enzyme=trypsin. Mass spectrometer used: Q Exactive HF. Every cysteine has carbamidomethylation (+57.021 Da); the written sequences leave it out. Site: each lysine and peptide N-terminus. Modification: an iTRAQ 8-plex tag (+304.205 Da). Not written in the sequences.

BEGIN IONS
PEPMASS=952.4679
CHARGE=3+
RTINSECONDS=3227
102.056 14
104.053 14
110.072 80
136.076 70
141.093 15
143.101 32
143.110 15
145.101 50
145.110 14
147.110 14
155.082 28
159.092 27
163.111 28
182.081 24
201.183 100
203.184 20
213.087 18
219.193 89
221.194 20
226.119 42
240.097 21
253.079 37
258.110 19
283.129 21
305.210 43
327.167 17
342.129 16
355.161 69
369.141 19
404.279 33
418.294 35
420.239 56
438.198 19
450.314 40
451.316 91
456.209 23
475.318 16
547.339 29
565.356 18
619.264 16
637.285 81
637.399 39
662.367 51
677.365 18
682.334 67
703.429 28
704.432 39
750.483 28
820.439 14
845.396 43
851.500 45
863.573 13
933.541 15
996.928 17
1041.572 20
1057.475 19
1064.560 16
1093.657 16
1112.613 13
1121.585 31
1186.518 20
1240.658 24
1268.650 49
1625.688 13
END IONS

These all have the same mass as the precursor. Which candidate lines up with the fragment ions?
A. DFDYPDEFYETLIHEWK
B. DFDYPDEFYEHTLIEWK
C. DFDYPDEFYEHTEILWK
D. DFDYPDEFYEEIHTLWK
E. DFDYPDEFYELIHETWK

Best fit: C
Matches among the b and y ions: 8 for A, 10 for B, 13 for C, 9 for D and 8 for E.

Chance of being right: 99%
Fragment assignments: y1 451.32; y2 637.40; y3 750.48; y4 863.57; y6 1093.66; y6++ 547.34; b1 420.24; b3 682.33; b4 845.40; b6 1057.48; b7 1186.52; b10 1625.69; b13++ 996.93; PDE internal 342.13; E immonium 102.06; H immonium 110.07; Y immonium 136.08; W immonium 159.09; tag ion 305.21